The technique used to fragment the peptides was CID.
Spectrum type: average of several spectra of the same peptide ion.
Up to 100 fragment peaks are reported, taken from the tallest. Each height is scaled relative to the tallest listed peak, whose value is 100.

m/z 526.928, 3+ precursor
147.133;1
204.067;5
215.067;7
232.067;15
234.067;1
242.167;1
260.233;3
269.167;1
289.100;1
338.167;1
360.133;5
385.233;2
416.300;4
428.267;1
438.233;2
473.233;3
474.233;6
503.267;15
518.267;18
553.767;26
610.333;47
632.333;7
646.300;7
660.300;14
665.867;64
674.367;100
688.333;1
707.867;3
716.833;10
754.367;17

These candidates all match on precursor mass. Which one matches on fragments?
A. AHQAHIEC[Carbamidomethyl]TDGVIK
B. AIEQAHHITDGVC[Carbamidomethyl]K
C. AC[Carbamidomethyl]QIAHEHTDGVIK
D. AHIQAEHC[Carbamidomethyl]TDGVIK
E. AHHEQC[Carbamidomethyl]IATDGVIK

Option C, AC[Carbamidomethyl]QIAHEHTDGVIK.

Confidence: near certain, 99%
Peak assignments:
y4	416.300
y9++	518.267
y10++	553.767
y11++	610.333
y12++	674.367
y13++	754.367
b2	232.067
b3	360.133
b4	473.233
b12++	660.300
b13++	716.833
y12-NH3++	665.867
int C[Carbamidomethyl]Q	289.100